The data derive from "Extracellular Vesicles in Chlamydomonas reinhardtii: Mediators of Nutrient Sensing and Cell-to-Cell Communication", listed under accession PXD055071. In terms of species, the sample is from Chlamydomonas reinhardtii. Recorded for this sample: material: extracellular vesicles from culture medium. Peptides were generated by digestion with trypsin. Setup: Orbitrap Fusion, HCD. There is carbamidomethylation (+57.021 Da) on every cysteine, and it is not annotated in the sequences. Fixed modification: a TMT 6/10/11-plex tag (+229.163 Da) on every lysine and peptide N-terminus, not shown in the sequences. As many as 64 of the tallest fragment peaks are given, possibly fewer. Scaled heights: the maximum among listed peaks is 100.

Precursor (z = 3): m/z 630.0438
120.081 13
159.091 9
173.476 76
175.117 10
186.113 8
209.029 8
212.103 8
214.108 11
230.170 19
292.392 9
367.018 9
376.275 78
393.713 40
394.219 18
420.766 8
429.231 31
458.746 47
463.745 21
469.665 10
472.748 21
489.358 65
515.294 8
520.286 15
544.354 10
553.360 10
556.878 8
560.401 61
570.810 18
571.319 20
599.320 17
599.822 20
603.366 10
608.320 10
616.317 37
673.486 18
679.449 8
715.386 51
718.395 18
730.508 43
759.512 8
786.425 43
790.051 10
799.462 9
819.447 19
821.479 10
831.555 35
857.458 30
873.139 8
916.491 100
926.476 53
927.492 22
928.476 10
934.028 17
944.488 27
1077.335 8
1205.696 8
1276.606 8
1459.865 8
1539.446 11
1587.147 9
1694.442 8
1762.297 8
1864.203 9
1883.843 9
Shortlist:
#1 DAAEVAASLTGLALK [0.99]
Mods: only the fixed ones; Elemental formula: C78[13C]8H148N18[15N]2O26; Matched intensity: 40%; Cleavages seen: 11 of 14; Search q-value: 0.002; Protein match: protein-serine/threonine phosphatase (CHLRE_04g218150v5, A0A2K3DU16); Species: Chlamydomonas reinhardtii
Peak identities: y_1 (376.275), y_2 (489.358), y_3 (560.401), y_4 (673.486), y_5 (730.508), y_6 (831.555), b_4 (616.317), b_5 (715.386), b_6 (786.425), b_7 (857.458), b_8 (944.488), b_8-H2O (926.476), tag ion (230.170)